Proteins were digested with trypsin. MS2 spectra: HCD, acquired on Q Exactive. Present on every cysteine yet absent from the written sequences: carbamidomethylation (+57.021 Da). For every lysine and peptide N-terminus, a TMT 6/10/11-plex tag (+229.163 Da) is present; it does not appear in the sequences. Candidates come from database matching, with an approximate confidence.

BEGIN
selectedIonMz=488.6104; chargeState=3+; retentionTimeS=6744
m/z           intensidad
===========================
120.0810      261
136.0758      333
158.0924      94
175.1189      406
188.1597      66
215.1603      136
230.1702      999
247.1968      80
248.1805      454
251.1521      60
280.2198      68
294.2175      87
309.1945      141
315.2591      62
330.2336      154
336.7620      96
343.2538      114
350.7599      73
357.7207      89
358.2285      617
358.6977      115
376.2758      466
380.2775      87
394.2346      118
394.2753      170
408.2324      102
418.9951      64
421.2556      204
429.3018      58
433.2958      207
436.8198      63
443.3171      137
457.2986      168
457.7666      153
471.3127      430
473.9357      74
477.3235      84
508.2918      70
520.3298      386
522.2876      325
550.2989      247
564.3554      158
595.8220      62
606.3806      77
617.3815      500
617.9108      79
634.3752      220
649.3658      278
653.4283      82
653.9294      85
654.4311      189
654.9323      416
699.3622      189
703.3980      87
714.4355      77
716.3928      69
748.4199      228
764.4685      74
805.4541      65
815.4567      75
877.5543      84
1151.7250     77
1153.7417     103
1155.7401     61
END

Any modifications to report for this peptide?
No, none.

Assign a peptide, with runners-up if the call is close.
RDGTGVVEFVR
Certainty: 99%

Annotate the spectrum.
immonium F at 120.0810 | y1-NH3 at 158.0924 | y1 at 175.1189 | intact tag at 230.1702 | b2++ at 251.1521 | b5++ at 358.6977 | b6++ at 408.2324 | y3 at 421.2556 | b7++ at 457.7666 | b8++ at 522.2876 | y4 at 550.2989 | b9++ at 595.8220 | y5 at 649.3658 | b5-NH3 at 699.3622 | b5 at 716.3928 | y7 at 805.4541 | b6 at 815.4567

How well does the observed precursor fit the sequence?
Theoretical m/z 488.6104; mass error -0.1 ppm.

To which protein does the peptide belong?
Serine/arginine-rich splicing factor 1 (SRSF1, Q07955), residues 154 to 164.